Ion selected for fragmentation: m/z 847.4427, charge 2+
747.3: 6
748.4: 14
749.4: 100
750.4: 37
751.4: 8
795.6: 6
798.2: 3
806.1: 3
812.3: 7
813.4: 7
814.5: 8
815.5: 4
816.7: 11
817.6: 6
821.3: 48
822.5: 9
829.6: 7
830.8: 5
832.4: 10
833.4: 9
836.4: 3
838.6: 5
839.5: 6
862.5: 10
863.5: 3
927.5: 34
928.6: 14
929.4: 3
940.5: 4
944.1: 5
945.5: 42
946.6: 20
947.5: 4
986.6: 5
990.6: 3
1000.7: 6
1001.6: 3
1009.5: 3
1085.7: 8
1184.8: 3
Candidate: TVIIEEFIPGQEYR [highly likely]
Modified residues: none
Molecular formula: C78H120N18O24
Calculated monoisotopic mass: 1692.8723 Da
Share of listed intensity explained: 58%
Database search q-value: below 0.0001
From protein: Glutathione biosynthesis bifunctional protein GshAB (gshAB, A0ABT5UR98)
Position in protein: 585-598
Order taken from the database: T1-E6, P9-R14
Peak labels: y6 = 749.4, y6 isotope = 750.4, b7-H2O = 814.5, b7-H2O isotope = 815.5, b7 = 832.4, y7 = 862.5, y7 isotope = 863.5, b8-H2O = 927.5, b8-H2O isotope = 928.6, b8 = 945.5, b8 isotope = 946.6, y8 = 1009.5

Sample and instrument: The sample was obtained from Eubacterium limosum. Protein cleavage by trypsin. MS/MS acquired on Orbitrap Fusion. Fragment tolerance: 0.5 m/z.